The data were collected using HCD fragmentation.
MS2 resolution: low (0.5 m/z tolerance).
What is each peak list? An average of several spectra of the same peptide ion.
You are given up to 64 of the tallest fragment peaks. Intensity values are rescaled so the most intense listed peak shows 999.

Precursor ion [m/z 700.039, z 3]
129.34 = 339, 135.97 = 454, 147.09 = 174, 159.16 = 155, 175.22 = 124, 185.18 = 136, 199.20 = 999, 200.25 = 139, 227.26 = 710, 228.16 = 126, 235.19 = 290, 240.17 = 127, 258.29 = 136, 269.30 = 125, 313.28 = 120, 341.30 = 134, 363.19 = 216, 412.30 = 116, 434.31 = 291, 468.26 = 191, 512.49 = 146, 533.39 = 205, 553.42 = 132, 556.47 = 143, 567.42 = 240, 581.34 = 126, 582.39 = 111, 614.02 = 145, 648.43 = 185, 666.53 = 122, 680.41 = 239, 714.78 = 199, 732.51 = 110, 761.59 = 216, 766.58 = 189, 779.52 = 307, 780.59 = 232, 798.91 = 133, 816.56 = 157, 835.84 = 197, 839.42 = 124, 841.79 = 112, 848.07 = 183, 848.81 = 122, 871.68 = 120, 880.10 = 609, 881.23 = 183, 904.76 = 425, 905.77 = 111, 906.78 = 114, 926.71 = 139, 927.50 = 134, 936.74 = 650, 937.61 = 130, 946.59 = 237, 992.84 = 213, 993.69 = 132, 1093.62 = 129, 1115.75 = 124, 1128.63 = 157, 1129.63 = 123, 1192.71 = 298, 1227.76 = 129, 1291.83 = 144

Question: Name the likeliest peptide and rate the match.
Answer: LLIAQMHVVM(+15.99)GQLDVASEK
Estimated probability: 98%

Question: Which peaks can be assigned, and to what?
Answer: {"199.20": "a2", "227.26": "b2", "936.74": "y17(2+)", "880.10": "y16(2+)", "129.34": "y1-18", "779.52": "a7", "1192.71": "y11", "434.31": "y4", "946.59": "y9", "363.19": "y3", "761.59": "y7", "533.39": "y5", "648.43": "y6", "147.09": "y1", "1291.83": "y12", "1093.62": "y10"}